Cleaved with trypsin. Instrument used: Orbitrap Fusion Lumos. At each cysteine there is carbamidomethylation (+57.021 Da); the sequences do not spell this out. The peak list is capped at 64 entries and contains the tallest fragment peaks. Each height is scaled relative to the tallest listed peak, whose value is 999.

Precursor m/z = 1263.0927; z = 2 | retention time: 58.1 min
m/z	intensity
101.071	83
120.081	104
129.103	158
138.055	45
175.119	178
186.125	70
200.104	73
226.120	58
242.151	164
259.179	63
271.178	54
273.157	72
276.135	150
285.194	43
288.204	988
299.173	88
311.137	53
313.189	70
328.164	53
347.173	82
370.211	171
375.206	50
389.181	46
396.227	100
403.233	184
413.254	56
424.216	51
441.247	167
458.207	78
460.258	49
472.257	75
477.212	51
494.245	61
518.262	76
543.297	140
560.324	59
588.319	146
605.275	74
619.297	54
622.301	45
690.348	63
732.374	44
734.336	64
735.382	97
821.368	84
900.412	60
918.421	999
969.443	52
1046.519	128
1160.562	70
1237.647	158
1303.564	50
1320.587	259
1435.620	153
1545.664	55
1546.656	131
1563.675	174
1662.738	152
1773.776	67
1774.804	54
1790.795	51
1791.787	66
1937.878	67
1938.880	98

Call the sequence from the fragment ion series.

Precursor m/z 1263.0927, charge 2+, neutral mass 2524.171 Da.

y ions, from the C-terminus, starting at water plus a proton (19.018):
y1 175.119: +156.101 = R
y2 288.204: +113.085 = L/I
y3 403.233: +115.029 = D
y4 518.262: +115.029 = D
y6 734.336: +216.074 = possibly D + T, or E + S (order not shown)
y7 821.368: +87.032 = S
y8 918.421: +97.053 = P
y9 1046.519: +128.098 = K
y10 1160.562: +114.043 = N
y11 1320.587: +160.025 = C(+57.02)
y12 1435.620: +115.033 = D
y13 1563.675: +128.055 = Q
y14 1662.738: +99.063 = V
y15 1790.795: +128.057 = Q
y16 1937.878: +147.083 = F
The last y ion falls 587.30 short of MH+, which corresponds to a stretch of undetermined residues

b ladder (N-terminus first), start = proton (1.007):
b 242.151: +241.144 = possibly L/I + Q (order not shown)
b 370.211: +128.060 = Q
b 441.247: +71.036 = A
b 588.319: +147.072 = F
b 735.382: +147.063 = F

Sequence with mass gaps: <gap 241.144>QAFFQVQDCNKPS<gap 216.074>DDLR. Leu and Ile weigh the same, so both are written L.

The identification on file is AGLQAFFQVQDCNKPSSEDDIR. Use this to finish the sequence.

AGL accounts for the 241.144 gap (calc. 241.143).
SE accounts for the 216.074 gap (calc. 216.075).
Total: 2524.165 Da calculated, 2524.171 Da from the precursor.

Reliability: 99%
Fragment assignments: a2 at 101.071; imm(F) at 120.081; y1 at 175.119; int. QA at 200.104; b3 at 242.151; y2-NH3 at 271.178; int. FQ at 276.135; y2 at 288.204; int. GLQ at 299.173; int. LQA at 313.189; int. QAF at 347.173; b4 at 370.211; int. FQV at 375.206; y3 at 403.233; a5 at 413.254; b5 at 441.247; int. LQAF at 460.258; int. QAFF at 494.245; y4 at 518.262; a6 at 560.324; b6 at 588.319; y6 at 734.336; b7 at 735.382; y7 at 821.368; y8-H2O at 900.412; y8 at 918.421; y16 2+ at 969.443; y9 at 1046.519; y10 at 1160.562; y11-NH3 at 1303.564; y11 at 1320.587; y12 at 1435.620; y13-H2O at 1545.664; y13-NH3 at 1546.656; y13 at 1563.675; y14 at 1662.738; y15-NH3 at 1773.776; y15 at 1790.795; y15 isotope at 1791.787; y16 at 1937.878; y16 isotope at 1938.880